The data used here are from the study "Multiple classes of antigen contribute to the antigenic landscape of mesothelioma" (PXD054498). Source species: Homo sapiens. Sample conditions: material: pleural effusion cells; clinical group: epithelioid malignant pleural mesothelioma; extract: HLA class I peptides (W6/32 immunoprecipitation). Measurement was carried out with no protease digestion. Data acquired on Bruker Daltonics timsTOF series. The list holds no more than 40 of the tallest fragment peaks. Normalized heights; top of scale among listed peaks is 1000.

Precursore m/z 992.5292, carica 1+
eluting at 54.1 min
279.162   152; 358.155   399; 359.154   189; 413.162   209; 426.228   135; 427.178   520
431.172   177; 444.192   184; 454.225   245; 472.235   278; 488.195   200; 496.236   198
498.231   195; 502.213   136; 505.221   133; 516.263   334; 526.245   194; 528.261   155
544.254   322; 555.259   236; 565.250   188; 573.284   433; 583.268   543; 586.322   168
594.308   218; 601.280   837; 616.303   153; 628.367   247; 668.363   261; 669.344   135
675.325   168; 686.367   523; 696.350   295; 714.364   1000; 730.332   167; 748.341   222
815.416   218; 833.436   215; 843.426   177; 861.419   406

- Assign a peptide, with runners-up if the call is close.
  LEDSVGLFL (prob. 0.99)

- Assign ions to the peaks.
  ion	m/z
y2	279.162
b3	358.155
int DSVG	359.154
b4-H2O	427.178
int EDSV	431.172
a5	516.263
b5-H2O	526.245
b5	544.254
a6	573.284
b6-H2O	583.268
b6	601.280
a7	686.367
b7-H2O	696.350
b7	714.364
a8	833.436
b8-H2O	843.426
b8	861.419

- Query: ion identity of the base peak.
  m/z 714.364 is due to b7, that is, the first 7 residues (LEDSVGL), charge 1+.

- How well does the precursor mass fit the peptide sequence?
  The calculated m/z equals 992.5299; accordingly, the error equals -0.7 ppm.

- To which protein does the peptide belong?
  Tapasin (TAPBP, O15533), residues 410 to 418.